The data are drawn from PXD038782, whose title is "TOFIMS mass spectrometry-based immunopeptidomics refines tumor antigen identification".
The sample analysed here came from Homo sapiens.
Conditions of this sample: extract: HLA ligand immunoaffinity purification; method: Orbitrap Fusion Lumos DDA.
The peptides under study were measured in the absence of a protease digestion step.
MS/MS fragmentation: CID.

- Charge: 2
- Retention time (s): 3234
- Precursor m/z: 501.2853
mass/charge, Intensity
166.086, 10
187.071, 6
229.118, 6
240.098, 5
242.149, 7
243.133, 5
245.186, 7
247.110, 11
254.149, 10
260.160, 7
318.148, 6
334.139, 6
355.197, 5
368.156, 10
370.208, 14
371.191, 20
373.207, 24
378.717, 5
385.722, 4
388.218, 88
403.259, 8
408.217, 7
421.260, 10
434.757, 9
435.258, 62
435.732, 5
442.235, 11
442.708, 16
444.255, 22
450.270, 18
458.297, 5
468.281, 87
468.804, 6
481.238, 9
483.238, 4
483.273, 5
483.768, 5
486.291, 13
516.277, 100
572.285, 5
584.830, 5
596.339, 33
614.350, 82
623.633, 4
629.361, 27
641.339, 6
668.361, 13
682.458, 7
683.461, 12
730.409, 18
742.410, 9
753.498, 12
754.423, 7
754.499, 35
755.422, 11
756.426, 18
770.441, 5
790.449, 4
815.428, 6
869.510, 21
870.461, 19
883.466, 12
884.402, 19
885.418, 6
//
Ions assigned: y2 +QL 260.160, y3 +Q 388.218, y4 +Q 516.277, y5 +L 629.361, y6 +T 730.409, b4 373.207, b5 +L 486.291, b6 +Q 614.350, b7 +Q 742.410, b8 +Q 870.461, y2-H2O 242.149, y2-NH3 243.133, y3-H2O 370.208, y3-NH3 371.191, b3-H2O 254.149, b4-H2O 355.197, b5-H2O 468.281, b6-H2O 596.339, a5 458.297
Top candidate: ASITLQQQL
Match confidence: 99%
Alternative assignments: none close
Elemental formula: C43H76N12O15 | Error: +0.7 ppm | Intensity explained: 54% | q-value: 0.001 | Species: Homo sapiens | Stretches of unproven order: A1-I3
Probable second peptide in the scan: VM[+15.9949]APRALLL, charge 2, m/z 500.30; its peaks: y2 245.186, b2 247.110, b3 318.148, y6 682.458, y7 753.498, b7 755.422